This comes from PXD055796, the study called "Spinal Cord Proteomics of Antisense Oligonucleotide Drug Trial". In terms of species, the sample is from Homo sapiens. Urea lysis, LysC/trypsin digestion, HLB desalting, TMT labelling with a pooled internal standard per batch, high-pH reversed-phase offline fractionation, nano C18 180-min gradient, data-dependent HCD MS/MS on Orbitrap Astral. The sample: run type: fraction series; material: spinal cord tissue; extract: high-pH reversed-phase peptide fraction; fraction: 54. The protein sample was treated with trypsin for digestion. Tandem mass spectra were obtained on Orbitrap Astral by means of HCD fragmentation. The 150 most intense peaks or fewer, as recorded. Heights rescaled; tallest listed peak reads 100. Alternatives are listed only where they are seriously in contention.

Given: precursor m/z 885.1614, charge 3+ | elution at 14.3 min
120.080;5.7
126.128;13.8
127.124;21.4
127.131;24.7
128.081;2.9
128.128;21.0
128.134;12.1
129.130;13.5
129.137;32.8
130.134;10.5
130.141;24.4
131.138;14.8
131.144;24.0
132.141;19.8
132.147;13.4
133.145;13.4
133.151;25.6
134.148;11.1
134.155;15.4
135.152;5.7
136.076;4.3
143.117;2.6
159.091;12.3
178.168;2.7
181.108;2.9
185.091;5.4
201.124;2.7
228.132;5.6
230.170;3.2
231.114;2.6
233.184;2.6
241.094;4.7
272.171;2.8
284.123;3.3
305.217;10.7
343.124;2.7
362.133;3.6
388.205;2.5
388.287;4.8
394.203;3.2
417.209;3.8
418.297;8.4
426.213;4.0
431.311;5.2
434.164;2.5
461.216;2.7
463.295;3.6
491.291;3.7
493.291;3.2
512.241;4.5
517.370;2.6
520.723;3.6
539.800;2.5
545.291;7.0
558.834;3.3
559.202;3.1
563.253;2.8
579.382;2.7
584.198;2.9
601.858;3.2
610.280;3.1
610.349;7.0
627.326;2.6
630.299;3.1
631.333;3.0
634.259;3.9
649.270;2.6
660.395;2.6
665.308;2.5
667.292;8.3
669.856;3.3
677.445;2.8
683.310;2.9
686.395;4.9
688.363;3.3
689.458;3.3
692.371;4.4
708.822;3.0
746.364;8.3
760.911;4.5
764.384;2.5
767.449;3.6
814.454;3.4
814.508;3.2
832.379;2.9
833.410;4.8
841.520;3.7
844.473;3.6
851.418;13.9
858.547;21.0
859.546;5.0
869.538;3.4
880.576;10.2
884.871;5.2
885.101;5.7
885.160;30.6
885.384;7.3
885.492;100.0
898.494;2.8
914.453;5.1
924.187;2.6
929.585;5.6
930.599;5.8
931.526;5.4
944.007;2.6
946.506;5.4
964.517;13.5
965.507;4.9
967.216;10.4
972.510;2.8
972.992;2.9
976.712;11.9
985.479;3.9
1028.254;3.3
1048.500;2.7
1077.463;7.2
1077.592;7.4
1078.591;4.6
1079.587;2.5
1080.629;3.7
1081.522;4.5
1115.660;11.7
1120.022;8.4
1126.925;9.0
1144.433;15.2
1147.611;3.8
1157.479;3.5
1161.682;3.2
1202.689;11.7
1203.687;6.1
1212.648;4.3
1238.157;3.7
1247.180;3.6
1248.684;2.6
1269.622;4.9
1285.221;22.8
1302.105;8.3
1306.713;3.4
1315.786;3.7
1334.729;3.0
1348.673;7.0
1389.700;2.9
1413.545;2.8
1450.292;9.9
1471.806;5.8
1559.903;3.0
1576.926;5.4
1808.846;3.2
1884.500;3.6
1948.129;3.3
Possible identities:
- [+304.2071]-WTDGSIINFISWAPGK[+304.2071]PR | 0.99
PTMs: a TMTpro tag on the N-terminus and a TMTpro tag on K16
Calculated mass: 2652.4673 Da
Precursor mass error: -1.9 ppm
Intensity explained: 48%
From protein: C-type mannose receptor 2 (MRC2, Q9UBG0)
Observed mass: 2652.462 Da
Order taken from the database: T2-G4, N8-F9, P14-K16, P17-R18
Matched peaks: 129.137 (reporter ion), 885.160 (precursor^3), 133.151 (reporter ion), 127.131 (reporter ion), 130.141 (reporter ion), 131.144 (reporter ion), 127.124 (reporter ion), 128.128 (reporter ion), 858.547 (y5), 132.141 (reporter ion), 134.155 (reporter ion), 131.138 (reporter ion), 851.418 (b5), 126.128 (reporter ion), 129.130 (reporter ion), 964.517 (b6), 132.147 (reporter ion), 133.145 (reporter ion), 159.091 (immonium W), 128.134 (reporter ion), 1115.660 (y7), 1202.689 (y8), 134.148 (reporter ion), 305.217 (cleaved tag), 130.134 (reporter ion), 746.364 (b4-H2O), 1077.592 (b7), 1203.687 (y8+i), 120.080 (immonium F), 135.152 (reporter ion), 929.585 (y6), 946.506 (b6-H2O), 859.546 (y5+i), 833.410 (b5-H2O), 1078.591 (b7+i), 491.291 (b1), 841.520 (y5-NH3), 1315.786 (y9), 463.295 (a1), 601.858 (y8^2), 272.171 (y2), 764.384 (b4), 1079.587 (b7+2i)